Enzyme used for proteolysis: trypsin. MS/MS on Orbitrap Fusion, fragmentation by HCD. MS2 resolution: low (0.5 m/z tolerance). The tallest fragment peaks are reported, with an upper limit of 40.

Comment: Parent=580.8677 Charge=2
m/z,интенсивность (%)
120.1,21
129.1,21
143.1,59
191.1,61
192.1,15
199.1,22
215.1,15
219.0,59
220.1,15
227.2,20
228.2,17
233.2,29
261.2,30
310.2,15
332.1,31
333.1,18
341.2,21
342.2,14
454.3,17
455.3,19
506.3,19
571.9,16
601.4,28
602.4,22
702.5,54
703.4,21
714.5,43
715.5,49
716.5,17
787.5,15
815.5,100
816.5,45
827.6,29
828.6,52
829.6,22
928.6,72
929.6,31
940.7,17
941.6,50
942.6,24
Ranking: {"KYTLPVLILT": 0.99}
Chemical formula: C57H97N11O14 | Monoisotopic mass: 1159.7216 Da | Matched intensity: 35% | Bond coverage: 5 of 9 | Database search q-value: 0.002 | Precursor neutral mass: 1159.721 Da | Cleavage: one end was not made by the enzyme | Order not shown by the fragments: K1-L4, P5-V6
Fragment annotation: 120.1 is y1 | 215.1 is y2-H2O | 233.2 is y2 | 506.3 is b4 | 571.9 is parent-H2O(2+) | 702.5 is b6 | 703.4 is b6+i | 787.5 is a7 | 815.5 is b7 | 816.5 is b7+i | 928.6 is b8 | 929.6 is b8+i